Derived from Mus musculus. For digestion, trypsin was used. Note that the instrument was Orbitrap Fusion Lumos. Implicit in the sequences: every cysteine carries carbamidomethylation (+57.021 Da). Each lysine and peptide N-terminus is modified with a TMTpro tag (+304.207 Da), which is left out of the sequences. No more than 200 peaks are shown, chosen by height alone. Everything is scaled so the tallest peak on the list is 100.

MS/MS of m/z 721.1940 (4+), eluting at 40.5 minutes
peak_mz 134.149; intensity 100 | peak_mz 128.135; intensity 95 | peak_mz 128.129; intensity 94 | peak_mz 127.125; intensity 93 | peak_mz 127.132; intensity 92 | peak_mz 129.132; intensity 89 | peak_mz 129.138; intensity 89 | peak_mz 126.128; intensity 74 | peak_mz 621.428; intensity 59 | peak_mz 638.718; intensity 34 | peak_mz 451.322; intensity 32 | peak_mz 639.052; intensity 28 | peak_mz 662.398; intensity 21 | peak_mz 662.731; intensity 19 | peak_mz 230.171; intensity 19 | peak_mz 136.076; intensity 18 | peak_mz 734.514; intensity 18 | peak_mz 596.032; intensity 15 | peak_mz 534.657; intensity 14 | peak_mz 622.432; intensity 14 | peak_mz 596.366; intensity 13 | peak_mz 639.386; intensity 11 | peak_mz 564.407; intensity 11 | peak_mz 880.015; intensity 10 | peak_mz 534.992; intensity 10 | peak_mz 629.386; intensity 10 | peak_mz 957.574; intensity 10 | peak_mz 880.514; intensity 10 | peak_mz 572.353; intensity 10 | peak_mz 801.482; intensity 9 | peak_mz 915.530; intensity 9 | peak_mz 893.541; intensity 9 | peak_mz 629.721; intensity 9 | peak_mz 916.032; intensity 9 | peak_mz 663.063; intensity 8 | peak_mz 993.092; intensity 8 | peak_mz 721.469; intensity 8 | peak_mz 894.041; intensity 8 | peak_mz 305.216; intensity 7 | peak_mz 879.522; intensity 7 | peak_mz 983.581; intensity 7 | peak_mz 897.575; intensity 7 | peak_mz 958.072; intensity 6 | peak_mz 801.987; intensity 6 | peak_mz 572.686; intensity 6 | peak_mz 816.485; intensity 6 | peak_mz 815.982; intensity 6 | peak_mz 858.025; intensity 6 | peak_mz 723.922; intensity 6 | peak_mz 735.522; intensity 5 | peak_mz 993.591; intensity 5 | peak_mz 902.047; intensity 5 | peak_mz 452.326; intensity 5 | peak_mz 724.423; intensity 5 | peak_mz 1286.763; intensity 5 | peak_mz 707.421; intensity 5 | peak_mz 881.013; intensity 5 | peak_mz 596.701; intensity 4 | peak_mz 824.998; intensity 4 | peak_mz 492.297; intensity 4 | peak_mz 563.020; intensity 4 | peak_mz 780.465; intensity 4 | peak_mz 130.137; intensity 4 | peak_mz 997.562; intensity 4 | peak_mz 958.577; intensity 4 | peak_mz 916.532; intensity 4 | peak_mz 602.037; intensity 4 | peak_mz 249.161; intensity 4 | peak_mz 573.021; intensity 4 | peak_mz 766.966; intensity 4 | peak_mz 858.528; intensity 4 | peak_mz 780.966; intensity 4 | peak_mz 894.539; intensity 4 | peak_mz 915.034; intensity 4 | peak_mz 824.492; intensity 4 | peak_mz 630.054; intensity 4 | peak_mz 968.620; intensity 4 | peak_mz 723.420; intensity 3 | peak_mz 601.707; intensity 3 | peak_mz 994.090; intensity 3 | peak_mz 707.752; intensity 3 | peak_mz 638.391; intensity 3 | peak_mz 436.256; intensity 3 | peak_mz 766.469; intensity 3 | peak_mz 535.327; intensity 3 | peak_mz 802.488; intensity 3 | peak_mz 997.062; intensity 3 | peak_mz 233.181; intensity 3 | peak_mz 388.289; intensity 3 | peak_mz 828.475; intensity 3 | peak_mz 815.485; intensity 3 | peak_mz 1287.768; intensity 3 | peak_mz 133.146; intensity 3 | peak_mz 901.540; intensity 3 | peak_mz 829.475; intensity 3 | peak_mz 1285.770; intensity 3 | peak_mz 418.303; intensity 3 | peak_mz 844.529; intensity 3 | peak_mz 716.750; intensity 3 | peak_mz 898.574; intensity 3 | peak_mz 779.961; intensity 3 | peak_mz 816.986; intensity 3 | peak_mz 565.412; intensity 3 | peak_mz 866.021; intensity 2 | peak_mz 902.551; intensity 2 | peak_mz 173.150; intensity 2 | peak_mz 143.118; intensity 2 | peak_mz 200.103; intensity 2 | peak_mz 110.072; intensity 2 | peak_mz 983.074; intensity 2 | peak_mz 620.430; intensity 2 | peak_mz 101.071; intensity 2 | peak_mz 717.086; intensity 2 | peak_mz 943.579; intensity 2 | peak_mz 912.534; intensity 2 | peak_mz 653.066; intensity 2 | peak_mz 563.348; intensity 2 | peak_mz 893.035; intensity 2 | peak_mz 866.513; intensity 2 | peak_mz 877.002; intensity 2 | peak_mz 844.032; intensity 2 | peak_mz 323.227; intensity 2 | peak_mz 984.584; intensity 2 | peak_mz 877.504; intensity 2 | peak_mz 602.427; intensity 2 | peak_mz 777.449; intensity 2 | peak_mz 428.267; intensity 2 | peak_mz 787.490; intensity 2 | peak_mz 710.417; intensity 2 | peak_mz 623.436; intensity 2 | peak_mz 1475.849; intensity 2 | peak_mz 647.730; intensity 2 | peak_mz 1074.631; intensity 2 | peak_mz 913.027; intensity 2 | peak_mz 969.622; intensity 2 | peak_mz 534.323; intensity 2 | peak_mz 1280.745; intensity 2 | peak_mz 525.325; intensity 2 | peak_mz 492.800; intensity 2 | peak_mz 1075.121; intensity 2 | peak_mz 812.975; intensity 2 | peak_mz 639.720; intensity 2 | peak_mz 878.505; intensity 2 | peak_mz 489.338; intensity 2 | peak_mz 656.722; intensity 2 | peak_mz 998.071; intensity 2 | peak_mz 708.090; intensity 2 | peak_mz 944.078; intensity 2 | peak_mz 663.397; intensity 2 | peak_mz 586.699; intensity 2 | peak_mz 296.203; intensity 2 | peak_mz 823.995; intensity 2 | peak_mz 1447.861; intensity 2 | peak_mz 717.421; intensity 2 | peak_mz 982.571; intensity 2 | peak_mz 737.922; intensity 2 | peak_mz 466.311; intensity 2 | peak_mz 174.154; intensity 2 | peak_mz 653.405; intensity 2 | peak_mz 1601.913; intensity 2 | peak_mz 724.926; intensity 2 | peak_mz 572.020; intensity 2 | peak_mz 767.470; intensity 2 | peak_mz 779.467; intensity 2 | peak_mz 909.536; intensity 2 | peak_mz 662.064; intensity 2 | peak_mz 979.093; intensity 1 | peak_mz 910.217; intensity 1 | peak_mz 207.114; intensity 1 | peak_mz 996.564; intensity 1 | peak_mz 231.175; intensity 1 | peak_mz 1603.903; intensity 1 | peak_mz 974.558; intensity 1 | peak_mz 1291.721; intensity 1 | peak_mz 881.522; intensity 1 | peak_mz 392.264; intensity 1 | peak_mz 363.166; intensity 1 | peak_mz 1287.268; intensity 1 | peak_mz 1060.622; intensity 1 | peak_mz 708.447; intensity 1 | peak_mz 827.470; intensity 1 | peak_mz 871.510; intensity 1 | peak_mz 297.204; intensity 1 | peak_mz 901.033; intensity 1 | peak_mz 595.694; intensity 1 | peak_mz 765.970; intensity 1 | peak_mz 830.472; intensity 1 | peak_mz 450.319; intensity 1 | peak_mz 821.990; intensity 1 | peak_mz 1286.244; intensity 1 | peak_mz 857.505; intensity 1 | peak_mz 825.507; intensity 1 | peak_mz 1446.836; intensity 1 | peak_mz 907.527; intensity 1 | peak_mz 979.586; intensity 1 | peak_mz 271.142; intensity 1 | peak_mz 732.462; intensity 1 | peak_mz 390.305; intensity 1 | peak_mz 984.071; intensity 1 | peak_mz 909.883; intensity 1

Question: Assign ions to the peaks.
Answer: imm Q 101.071, reporter 126.128, reporter 127.125, reporter 127.132, reporter 128.129, reporter 128.135, reporter 129.132, reporter 129.138, reporter 130.137, reporter 133.146, reporter 134.149, imm Y 136.076, internal AQ 200.103, internal AQA 271.142, whole tag 305.216, internal QAY 363.166, b1 436.256, y1 451.322, y1 M+1 452.326, b3(2+) 492.297, b3(2+) M+1 492.800, b6(3+) 534.657, b6(3+) M+1 534.992, b6(3+) M+2 535.327, y2 564.407, y2 M+1 565.412, b7(3+) 572.353, b7(3+) M+1 572.686, b7(3+) M+2 573.021, b8(3+) 596.032, b8(3+) M+1 596.366, b8(3+) M+2 596.701, y3 621.428, y3 M+1 622.432, y3 M+2 623.436, b9(3+) 638.718, b9(3+) M+1 639.052, b9(3+) M+2 639.386, b9(3+) M+3 639.720, b10(3+) 662.398, b10(3+) M+1 662.731, b10(3+) M+2 663.063, b10(3+) M+3 663.397, b4(2+) 708.447, b11(3+) 716.750, b11(3+) M+1 717.086, b11(3+) M+2 717.421, internal KGEI 732.462, y4 734.514, y4 M+1 735.522, b6(2+) 801.482, b6(2+) M+1 801.987, b6(2+) M+2 802.488, b7(2+) 858.025, b7(2+) M+1 858.528, b8(2+) 893.541, b8(2+) M+1 894.041, b8(2+) M+2 894.539, y5 897.575, y5 M+1 898.574, b9(2+) 957.574, b9(2+) M+1 958.072, b9(2+) M+2 958.577, y6 968.620, y6 M+1 969.622, b3 983.581, b3 M+1 984.584, b10(2+) 993.092, b10(2+) M+1 993.591, b10(2+) M+2 994.090, b11(2+) 1074.631

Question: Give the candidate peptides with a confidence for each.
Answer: MKDKGEIAQAYIGLK (prob. 99%)

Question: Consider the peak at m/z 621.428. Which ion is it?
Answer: m/z 621.428 corresponds to y3, i.e. the last 3 residues (GLK), charge 1+.

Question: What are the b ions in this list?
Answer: b1, b3, b4, b6, b7, b8, b9, b10 and b11.

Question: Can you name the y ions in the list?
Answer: y1, y2, y3, y4, y5 and y6.

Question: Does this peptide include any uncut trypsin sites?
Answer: 2 found, after K2 and K4.